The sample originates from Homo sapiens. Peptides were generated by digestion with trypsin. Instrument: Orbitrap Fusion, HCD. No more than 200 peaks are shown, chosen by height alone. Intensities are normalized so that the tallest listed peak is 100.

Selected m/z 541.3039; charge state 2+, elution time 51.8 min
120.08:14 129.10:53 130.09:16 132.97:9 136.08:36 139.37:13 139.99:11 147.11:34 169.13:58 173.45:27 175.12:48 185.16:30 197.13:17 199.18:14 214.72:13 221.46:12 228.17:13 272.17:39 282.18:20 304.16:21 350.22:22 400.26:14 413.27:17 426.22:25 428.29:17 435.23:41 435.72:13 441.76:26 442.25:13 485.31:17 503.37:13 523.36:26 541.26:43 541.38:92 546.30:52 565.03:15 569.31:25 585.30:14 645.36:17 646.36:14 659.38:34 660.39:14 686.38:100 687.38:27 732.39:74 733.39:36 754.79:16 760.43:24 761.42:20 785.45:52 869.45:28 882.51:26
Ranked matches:
* VIHSVLEER, probability 95%
Intensity explained: 27%
Bond coverage: 6 of 8
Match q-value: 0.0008
Neutral mass: 1080.593 Da
Order not fixed by the main ion series: V1-I2, L6-E7
Ion assignments: {"732.39": "y6", "546.30": "y4", "175.12": "y1", "435.23": "y7++", "185.16": "a2", "869.45": "y7", "426.22": "y7-H2O++", "760.43": "b7-H2O", "350.22": "b3", "304.16": "y2", "645.36": "y5", "646.36": "y5 isotope"}